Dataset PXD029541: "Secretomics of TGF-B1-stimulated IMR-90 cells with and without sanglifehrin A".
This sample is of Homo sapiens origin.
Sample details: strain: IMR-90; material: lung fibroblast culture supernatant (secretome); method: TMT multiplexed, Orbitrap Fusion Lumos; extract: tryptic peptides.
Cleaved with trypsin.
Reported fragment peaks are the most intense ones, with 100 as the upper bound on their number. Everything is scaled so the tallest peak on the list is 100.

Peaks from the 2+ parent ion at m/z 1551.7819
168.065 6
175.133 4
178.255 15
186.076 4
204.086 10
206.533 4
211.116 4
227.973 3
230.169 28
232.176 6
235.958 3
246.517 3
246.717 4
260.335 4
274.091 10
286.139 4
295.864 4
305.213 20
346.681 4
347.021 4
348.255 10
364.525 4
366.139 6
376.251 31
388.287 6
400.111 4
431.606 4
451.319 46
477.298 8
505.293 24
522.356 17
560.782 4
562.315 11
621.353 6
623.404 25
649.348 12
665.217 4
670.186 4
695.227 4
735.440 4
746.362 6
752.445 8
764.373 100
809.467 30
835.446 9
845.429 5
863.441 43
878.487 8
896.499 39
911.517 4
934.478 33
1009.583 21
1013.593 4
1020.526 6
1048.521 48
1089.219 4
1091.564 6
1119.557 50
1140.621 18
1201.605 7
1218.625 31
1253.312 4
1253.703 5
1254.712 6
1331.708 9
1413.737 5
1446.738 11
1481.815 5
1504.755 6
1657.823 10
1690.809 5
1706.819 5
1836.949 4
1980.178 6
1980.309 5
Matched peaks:
286.14	DVA internal
305.21	tag ion
348.26	a1
376.25	b1
451.32	y1
477.30	a2
505.29	b2
522.36	y2
562.32	b3
621.35	a4
623.40	y3
649.35	b4
746.36	b5-18
752.45	y4
764.37	b5
809.47	y5
835.45	a6
845.43	b6-18
863.44	b6
878.49	y6-18
896.50	y6
934.48	b7
1009.58	y7
1020.53	a8
1048.52	b8
1091.56	a9
1119.56	b9
1140.62	y8
1201.61	b10-17
1218.63	b10
1253.70	y9
1254.71	y9+i
1331.71	b11
1413.74	y10
1446.74	b12
Proposed sequence: [TMTpro]-AEGSDVANAVLDGADC[Carbamidomethyl]IMLSGETAK[TMTpro]
Certainty: near certain
Molecular formula: C117[13C]14H218N30[15N]4O47S2
Monoisotopic mass: 3101.5506 Da
Precursor mass error: -0.4 ppm
Cleavages seen: 22 of 24
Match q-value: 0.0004
Protein match: Pyruvate kinase PKM (PKM, P14618)
Protein's organism: Homo sapiens